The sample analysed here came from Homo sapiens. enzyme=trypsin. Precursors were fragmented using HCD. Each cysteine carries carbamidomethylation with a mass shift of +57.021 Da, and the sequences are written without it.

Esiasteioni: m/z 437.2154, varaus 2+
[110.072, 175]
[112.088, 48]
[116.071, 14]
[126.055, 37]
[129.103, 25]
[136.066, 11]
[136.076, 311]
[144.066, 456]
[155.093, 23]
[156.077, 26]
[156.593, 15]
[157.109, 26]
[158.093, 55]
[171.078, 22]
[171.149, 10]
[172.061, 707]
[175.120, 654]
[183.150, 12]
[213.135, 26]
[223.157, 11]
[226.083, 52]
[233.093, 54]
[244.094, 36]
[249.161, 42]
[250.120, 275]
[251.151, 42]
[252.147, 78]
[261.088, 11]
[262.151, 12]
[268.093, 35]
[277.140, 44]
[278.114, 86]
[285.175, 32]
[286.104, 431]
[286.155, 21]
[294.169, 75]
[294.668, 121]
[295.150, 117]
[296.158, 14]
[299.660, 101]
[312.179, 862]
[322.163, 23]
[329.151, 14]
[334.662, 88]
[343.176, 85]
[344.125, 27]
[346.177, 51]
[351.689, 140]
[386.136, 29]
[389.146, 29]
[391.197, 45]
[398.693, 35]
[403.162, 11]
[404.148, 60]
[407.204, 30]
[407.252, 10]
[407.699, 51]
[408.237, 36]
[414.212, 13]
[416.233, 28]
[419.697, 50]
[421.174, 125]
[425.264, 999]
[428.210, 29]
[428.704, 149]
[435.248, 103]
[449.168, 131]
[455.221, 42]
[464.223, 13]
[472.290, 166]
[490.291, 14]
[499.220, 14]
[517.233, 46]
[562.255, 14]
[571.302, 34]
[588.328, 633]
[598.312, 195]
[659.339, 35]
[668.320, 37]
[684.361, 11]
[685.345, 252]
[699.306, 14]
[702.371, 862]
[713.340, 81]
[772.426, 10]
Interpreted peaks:
  175.120 y1 +R
  312.179 y2 +H
  425.264 y3 +I
  588.328 y4 +Y
  294.668 y4^2
  702.371 y5 +N
  351.689 y5^2
  172.061 b1 +[+42.0106]-E
  286.104 b2 +N
  449.168 b3 +Y
  562.255 b4 +I
  699.306 b5 +H
  157.109 y1-H2O
  158.093 y1-NH3
  294.169 y2-H2O
  295.150 y2-NH3
  407.252 y3-H2O
  408.237 y3-NH3
  571.302 y4-NH3
  286.155 y4-NH3^2
  685.345 y5-NH3
  343.176 y5-NH3^2
  268.093 b2-H2O
  144.066 a1
  421.174 a3
  428.210 parent-H2O^2
  428.704 parent-NH3^2
  223.157 int. IH-CO
  250.120 int. NY-CO
  251.151 int. IH
  278.114 int. NY
  391.197 int. NYI
  414.212 int. YIH
  110.072 imm H
  112.088 imm R-NH3
  136.076 imm Y
Proposed sequence: [+42.0106]-ENYIHR
Estimated confidence: 99%
Lower-ranked matches: -
PTMs: acetylation on the N-terminus
Intensity explained: 80%
Precursor neutral mass: 872.416 Da
Residues whose order the peaks leave open: none